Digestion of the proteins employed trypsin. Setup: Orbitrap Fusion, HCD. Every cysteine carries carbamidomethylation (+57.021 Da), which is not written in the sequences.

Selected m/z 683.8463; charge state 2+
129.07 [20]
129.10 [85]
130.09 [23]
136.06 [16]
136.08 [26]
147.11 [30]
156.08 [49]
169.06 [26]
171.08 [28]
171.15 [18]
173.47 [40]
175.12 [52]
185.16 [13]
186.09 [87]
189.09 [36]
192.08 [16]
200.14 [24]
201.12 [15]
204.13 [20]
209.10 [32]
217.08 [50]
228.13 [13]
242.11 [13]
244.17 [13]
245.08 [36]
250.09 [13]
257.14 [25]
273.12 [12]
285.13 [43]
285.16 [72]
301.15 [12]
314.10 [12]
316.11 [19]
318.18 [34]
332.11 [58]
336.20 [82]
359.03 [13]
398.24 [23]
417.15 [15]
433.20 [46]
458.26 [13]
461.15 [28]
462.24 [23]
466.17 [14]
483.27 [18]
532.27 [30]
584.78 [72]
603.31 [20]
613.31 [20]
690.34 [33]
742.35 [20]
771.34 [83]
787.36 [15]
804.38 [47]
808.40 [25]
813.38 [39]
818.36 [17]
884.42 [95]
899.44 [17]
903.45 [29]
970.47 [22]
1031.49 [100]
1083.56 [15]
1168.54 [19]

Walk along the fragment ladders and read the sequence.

The precursor is at m/z 683.8463, its charge is 2+, and its neutral mass is 1365.678 Da.

The y series goes from the C-terminus, and its starting value is water plus a proton (19.018):
y1 175.12: +156.10 = R
y 613.31: +438.19 = an unresolved gap
y 742.35: +129.04 = E
y 813.38: +71.03 = A
y 884.42: +71.04 = A
y 1031.49: +147.07 = F
y 1168.54: +137.05 = H
Intact peptide (MH+) less the final y ion: 198.15 = tentatively V + V

We read the b series from the N-terminus, starting from a proton (1.007):
b 336.20: +335.19 = an unresolved gap
b 483.27: +147.07 = F

Combined: <gap 198.15>HFAAE<gap 438.19>R. These steps give only the mass of each gap.

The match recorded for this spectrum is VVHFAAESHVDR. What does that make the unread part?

The gap of 198.15 is VV, calculated 198.137.
The gap of 438.19 is SHVD, calculated 438.186.
Peptide mass: 1365.679 Da (calculated).

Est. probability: 99%
Labelled peaks: {"175.12": "y1", "613.31": "y5", "742.35": "y6", "813.38": "y7", "884.42": "y8", "1031.49": "y9", "1168.54": "y10", "584.78": "y10²⁺", "336.20": "b3", "483.27": "b4", "273.12": "y2-NH3", "171.15": "a2"}